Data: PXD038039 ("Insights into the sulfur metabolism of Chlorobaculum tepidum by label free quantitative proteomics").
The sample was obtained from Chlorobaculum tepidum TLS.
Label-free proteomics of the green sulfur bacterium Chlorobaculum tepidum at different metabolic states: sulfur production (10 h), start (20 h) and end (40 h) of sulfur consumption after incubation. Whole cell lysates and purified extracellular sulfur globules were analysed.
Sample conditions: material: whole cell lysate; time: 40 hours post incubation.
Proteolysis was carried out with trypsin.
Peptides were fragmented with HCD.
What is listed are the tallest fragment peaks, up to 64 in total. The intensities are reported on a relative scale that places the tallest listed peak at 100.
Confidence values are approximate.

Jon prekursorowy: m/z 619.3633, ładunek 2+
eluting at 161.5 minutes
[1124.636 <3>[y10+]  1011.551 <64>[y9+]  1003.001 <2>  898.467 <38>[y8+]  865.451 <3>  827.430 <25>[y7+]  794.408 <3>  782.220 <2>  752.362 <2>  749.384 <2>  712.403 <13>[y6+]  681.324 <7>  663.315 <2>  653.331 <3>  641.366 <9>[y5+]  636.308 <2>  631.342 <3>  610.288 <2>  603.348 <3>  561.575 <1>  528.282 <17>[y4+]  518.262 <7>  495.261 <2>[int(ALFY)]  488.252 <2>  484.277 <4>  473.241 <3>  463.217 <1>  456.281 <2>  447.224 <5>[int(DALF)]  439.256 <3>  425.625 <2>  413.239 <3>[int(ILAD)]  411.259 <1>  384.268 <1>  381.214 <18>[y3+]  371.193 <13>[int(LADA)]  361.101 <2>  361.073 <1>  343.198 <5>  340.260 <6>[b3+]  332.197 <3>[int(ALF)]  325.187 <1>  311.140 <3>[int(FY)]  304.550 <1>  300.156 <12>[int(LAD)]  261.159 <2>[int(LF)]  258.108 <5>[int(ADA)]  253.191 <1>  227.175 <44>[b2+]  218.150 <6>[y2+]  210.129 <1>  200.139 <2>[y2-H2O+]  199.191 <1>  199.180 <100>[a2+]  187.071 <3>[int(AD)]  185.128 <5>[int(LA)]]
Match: LILADALFYAK
Estimated confidence: 0.99
PTMs: none; Elemental formula: C61H96N12O15; Calculated mass: 1236.7118 Da; Mass error: +0.2 ppm; Bonds covered: 9 of 10; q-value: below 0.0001; Protein: Probable cytosol aminopeptidase (pepA, Q8KD74); Position in protein: 359-369; Observed mass: 1236.712 Da